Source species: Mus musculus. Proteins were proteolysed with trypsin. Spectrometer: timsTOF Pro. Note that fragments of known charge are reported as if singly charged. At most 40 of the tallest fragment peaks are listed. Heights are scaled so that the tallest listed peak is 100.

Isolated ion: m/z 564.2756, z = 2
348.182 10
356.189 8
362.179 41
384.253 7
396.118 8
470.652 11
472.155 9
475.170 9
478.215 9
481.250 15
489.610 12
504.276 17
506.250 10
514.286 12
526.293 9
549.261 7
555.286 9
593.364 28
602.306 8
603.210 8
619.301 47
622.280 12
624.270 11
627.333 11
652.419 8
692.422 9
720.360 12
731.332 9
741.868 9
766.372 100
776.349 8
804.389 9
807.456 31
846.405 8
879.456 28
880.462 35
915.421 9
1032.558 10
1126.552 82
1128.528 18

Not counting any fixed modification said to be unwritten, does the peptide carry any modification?
Yes (cyclisation to pyroglutamate on the N-terminus).

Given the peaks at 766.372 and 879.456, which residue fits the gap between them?
It works out to 113.084, which fits leucine or isoleucine (L/I) (residue mass 113.084).

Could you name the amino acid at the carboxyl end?
Arginine [R].

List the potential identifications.
[Gln->pyro-Glu]-QHLFDLTDR
Match confidence: near certain, 99%

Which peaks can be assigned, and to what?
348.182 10 none
356.189 8 none
362.179 41 b3
384.253 7 none
396.118 8 none
470.652 11 none
472.155 9 none
475.170 9 none
478.215 9 none
481.250 15 none
489.610 12 none
504.276 17 y4
506.250 10 none
514.286 12 none
526.293 9 none
549.261 7 none
555.286 9 none
593.364 28 none
602.306 8 none
603.210 8 none
619.301 47 y5
622.280 12 none
624.270 11 b5
627.333 11 none
652.419 8 none
692.422 9 none
720.360 12 none
731.332 9 none
741.868 9 none
766.372 100 y6
776.349 8 none
804.389 9 none
807.456 31 none
846.405 8 none
879.456 28 y7
880.462 35 none
915.421 9 none
1032.558 10 none
1126.552 82 none
1128.528 18 none

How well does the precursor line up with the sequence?
The deviation from the calculated m/z of 564.2776 is -3.6 ppm.

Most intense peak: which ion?
m/z 766.372 is y6: the last 6 residues (FDLTDR), charge 1+.

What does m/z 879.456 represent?
The ion observed at m/z 879.456 is y7. It represents the last 7 residues (LFDLTDR), charge 1+.